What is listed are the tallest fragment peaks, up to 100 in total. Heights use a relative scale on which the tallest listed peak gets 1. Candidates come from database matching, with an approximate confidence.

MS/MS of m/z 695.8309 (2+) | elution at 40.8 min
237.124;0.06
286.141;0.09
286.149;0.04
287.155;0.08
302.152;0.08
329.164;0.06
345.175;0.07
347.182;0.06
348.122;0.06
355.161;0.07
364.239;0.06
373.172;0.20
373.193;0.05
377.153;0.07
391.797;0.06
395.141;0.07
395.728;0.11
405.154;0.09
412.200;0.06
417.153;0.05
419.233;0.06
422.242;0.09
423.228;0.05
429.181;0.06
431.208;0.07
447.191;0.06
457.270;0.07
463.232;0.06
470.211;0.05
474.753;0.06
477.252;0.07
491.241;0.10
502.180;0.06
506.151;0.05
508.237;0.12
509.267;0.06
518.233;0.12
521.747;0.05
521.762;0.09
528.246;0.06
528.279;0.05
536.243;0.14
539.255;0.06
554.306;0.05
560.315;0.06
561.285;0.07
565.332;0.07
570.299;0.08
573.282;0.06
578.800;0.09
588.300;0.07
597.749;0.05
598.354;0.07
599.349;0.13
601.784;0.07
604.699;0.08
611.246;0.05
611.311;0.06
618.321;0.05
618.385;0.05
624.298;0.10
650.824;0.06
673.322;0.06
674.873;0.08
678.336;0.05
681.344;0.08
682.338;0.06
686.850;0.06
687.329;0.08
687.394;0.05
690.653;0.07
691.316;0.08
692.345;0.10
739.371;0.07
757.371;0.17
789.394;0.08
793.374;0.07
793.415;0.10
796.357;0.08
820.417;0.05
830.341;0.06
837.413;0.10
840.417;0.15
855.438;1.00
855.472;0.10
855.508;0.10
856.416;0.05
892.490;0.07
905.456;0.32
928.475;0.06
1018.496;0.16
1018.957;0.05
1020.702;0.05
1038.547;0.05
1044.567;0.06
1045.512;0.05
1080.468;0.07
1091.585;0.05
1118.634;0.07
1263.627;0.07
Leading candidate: LGDSYPFDSVYK, probability 0.90
Modifications: none
Formula: C65H91N13O21
Calculated monoisotopic mass: 1389.6452 Da
Mass error: +1.4 ppm
Explained intensity: 25%
Bonds covered: 4 of 11
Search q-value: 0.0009
Ions assigned: y7 855.438; b4 373.172; y8 1018.496; b5 536.243; b5-H2O 518.233; y7-H2O 837.413; b3 286.141; parent-NH3++ 687.329; y10-H2O++ 601.784; b4-H2O 355.161; internal-PFDS 447.191; y5 611.311

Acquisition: The material is from Arabidopsis thaliana. The study seeks proteins that interact with the kinase BSK1 in Arabidopsis. Conditions of this sample: material: seedlings; time: 10 days; extract: anti-GFP immunoprecipitation. Digestion of the proteins employed trypsin. Setup: timsTOF Pro, CID.